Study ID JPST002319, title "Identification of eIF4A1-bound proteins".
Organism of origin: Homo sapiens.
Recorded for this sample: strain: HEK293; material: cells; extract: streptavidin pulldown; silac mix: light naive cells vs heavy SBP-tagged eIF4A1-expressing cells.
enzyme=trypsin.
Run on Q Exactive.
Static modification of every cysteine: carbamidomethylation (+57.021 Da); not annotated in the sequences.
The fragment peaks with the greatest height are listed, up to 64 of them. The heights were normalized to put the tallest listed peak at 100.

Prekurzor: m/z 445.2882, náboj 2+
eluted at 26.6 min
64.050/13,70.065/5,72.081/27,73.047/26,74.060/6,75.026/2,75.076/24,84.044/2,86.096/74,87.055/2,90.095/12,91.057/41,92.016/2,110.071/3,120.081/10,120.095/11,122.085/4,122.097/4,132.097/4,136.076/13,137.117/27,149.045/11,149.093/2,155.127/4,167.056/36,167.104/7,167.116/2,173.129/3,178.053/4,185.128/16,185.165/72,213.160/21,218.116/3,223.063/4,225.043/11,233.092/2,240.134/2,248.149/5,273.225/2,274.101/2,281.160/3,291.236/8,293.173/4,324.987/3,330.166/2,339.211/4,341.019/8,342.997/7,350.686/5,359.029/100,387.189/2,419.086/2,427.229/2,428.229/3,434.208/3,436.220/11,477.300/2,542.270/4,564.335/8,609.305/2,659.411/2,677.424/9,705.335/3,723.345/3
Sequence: LVLSGEK(+8)K(+8) (prob. 0.75)
Neutral mass: 888.562 Da
Identified fragments: 72.08 = imm. V; 84.04 = imm. E-H2O; 86.10 = imm. L/I; 137.12 = y1-H2O; 155.13 = y1; 185.17 = a2; 213.16 = b2; 273.23 = y2-H2O; 274.10 = int. SGE; 291.24 = y2; 339.21 = y6(2+); 387.19 = int. LSGE; 477.30 = y4; 564.34 = y5; 659.41 = y6-H2O